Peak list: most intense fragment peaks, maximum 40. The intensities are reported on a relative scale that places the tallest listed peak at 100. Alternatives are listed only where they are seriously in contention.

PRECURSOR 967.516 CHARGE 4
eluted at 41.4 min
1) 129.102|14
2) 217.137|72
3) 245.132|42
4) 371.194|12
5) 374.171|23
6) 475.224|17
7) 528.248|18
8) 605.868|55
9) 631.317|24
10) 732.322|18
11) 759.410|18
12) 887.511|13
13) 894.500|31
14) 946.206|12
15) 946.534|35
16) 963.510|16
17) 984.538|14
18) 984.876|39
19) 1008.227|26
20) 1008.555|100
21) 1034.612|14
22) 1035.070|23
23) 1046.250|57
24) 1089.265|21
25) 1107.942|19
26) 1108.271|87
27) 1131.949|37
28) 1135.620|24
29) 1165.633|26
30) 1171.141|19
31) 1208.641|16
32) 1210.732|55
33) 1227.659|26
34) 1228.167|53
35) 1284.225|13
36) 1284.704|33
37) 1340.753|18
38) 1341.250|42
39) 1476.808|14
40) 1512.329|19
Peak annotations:
y7	631.317
y8	759.410
y9	887.511
y12	1210.732
y12++	605.868
y24++	1227.659
y25++	1284.225
y26++	1340.753
y28+++	946.206
y29+++	984.538
y30+++	1008.227
y33+++	1107.942
b2	245.132
b3	374.171
b4	475.224
b7	732.322
b5-H2O	528.248
a2	217.137
internal AGEI	371.194
y28+++ iso1	946.534
y29+++ iso1	984.876
y24++ iso1	1228.167
y26++ iso1	1341.250
Assignment: MLETAGEIADGVLINASNPKDFEAAVPLIKKGAEAAGR (probable, 90%)
Monoisotopic mass: 3866.0248 Da | Backbone bonds with an ion: 15 of 37 | Source protein: 5,10-methylenetetrahydromethanopterin reductase (mer, Q6M159) | Location: 155-192 | Taxon: Methanococcus maripaludis | Observed mass: 3866.035 Da | Residues the ladder does not order: M1-L2, G6-E7, G11-V12, N15-V26, P27-I29, G32-R38

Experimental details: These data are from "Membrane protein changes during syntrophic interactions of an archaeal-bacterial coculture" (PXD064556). Species listed for the study: Nitratidesulfovibrio vulgaris str. Hildenborough and Methanococcus maripaludis S2. Recorded for this sample: treatment: monoculture; material: whole cells; medium: CCMA medium, anaerobic, 37 °C; time: stationary phase. Protease used: trypsin. Instrument and fragmentation method: Orbitrap Exploris 480, HCD.